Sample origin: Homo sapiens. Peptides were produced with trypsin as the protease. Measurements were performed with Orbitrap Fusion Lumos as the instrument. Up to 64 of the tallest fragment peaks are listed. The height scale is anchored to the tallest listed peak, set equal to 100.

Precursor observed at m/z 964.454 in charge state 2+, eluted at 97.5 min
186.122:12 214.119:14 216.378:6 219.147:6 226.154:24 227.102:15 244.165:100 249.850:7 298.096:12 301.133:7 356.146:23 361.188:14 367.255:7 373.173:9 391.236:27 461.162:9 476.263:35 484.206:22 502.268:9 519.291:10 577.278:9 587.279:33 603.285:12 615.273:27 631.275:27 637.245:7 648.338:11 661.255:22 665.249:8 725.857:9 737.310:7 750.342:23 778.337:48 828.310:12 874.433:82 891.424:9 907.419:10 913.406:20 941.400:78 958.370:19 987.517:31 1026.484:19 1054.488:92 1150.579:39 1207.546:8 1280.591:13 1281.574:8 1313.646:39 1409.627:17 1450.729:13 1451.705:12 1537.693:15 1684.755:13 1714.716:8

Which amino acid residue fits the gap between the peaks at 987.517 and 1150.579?
The difference is 163.062, which corresponds to tyrosine (Y), residue mass 163.063.

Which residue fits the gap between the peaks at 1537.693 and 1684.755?
The separation is 147.062, consistent with phenylalanine (F) at residue mass 147.068.

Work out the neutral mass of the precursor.
1926.893 Da, i.e. (m/z − 1.00728) × 2.

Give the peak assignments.
226.154  y2-H2O
227.102  int PE
244.165  y2
298.096  int C(cam)H
301.133  int HY
356.146  int PEE
391.236  y3
461.162  int C(cam)HY
484.206  int PEEQ
502.268  y4-NH3
519.291  y4
577.278  int HYYL
587.279  a5
615.273  b5
631.275  int PEEQF
648.338  y5
725.857  y11 2+
750.342  a6
778.337  b6
874.433  y7
913.406  a7
941.400  b7
987.517  y8
1026.484  a8
1054.488  b8
1150.579  y9
1280.591  b10
1313.646  y10
1409.627  b11
1537.693  b12
1684.755  b13

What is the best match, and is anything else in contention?
  LGFC(cam)HYYLPEEQFPK: 99%

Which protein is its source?
Sodium/potassium-transporting ATPase subunit alpha-3 (ATP1A3, P13637), residues 543 to 557.

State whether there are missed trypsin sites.
Missed sites: 0.

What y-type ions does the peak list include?
y2, y3, y4, y5, y7, y8, y9, y10 and y11.